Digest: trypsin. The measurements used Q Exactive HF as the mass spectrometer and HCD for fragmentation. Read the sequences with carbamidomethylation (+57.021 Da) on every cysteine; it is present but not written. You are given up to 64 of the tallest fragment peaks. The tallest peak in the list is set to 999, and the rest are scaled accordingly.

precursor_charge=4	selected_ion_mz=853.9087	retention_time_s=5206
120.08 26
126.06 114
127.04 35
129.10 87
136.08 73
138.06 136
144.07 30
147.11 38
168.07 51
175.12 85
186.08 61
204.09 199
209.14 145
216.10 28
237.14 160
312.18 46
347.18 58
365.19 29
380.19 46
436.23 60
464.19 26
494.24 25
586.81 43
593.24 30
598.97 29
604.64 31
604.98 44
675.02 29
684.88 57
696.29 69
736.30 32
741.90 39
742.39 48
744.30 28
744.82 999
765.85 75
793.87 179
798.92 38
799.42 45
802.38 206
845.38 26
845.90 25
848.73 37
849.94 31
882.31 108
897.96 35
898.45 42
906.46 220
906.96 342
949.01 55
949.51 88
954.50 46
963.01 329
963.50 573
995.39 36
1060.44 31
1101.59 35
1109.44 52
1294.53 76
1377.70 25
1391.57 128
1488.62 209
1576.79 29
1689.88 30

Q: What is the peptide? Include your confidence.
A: HVQAPVTRPDAPVNNTGGLPPGQNICEECER, 99%

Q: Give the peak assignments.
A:
- 175.12: y1
- 209.14: a2
- 216.10: internal NT
- 237.14: b2
- 347.18: b3-H2O
- 365.19: b3
- 380.19: internal PPGQ
- 436.23: b4
- 464.19: y3
- 494.24: internal PPGQN
- 586.81: b11(2+)
- 593.24: y4
- 604.64: b18(3+)
- 604.98: b18(3+) iso1
- 684.88: b13(2+)
- 696.29: y11(2+)
- 736.30: y12-NH3(2+)
- 741.90: b14(2+)
- 742.39: b14(2+) iso1
- 744.82: y12(2+)
- 798.92: b15(2+)
- 799.42: b15(2+) iso1
- 882.31: y6
- 897.96: b18-NH3(2+)
- 898.45: b18-NH3(2+) iso1
- 906.46: b18(2+)
- 906.96: b18(2+) iso1
- 954.50: b19-NH3(2+)
- 963.01: b19(2+)
- 963.50: b19(2+) iso1
- 995.39: y7
- 1101.59: b10
- 1109.44: y8
- 1294.53: y10
- 1391.57: y11
- 1488.62: y12

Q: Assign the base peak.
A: The signal at m/z 744.82 is annotated y12(2+): the last 12 residues (PPGQNICEECER), charge 2+.